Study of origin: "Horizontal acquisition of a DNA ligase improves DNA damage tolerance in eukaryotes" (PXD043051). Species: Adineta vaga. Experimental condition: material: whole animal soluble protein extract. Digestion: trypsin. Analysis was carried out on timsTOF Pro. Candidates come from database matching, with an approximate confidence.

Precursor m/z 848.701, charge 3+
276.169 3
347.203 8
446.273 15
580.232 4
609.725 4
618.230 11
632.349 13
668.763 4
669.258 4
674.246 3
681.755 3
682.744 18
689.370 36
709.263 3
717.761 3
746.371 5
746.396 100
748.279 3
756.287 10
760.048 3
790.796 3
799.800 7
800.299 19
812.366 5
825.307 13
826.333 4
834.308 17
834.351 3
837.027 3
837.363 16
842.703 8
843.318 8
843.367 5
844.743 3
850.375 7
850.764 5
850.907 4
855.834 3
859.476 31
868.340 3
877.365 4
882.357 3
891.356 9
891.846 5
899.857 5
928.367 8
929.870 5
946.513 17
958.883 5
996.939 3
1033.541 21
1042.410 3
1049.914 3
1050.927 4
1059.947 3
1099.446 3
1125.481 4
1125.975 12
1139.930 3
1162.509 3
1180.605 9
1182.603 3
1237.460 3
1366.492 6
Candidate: GYC[Carbamidomethyl]TGHEPDSMEFSSLGGWVATR
Estimated confidence: 99%
Not ruled out: none close
Mods: carbamidomethylation on C3
Formula: C109H158N30O37S2
Intensity explained: 65%
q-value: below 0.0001
Observed mass: 2543.081 Da
Residues whose order the peaks leave open: G1-Y2, C3-M11, T22-R23
Explained peaks:
276.169 3 y2
347.203 8 y3
446.273 15 y4
580.232 4 ?
609.725 4 ?
618.230 11 b11^2
632.349 13 y5
668.763 4 ?
669.258 4 ?
674.246 3 ?
681.755 3 ?
682.744 18 b12^2
689.370 36 y6
709.263 3 ?
717.761 3 ?
746.371 5 ?
746.396 100 y7
748.279 3 ?
756.287 10 b13^2
760.048 3 ?
790.796 3 b14-H2O^2
799.800 7 b14^2
800.299 19 ?
812.366 5 ?
825.307 13 ?
826.333 4 ?
834.308 17 b15-H2O^2
834.351 3 ?
837.027 3 ?
837.363 16 ?
842.703 8 prec-H2O^3
843.318 8 b15^2
843.367 5 ?
844.743 3 ?
850.375 7 ?
850.764 5 ?
850.907 4 ?
855.834 3 ?
859.476 31 y8
868.340 3 ?
877.365 4 ?
882.357 3 ?
891.356 9 ?
891.846 5 ?
899.857 5 b16^2
928.367 8 b17^2
929.870 5 ?
946.513 17 y9
958.883 5 ?
996.939 3 ?
1033.541 21 y10
1042.410 3 ?
1049.914 3 b19^2
1050.927 4 ?
1059.947 3 ?
1099.446 3 b20^2
1125.481 4 ?
1125.975 12 b21-H2O^2
1139.930 3 ?
1162.509 3 y21^2
1180.605 9 y11
1182.603 3 ?
1237.460 3 ?
1366.492 6 ?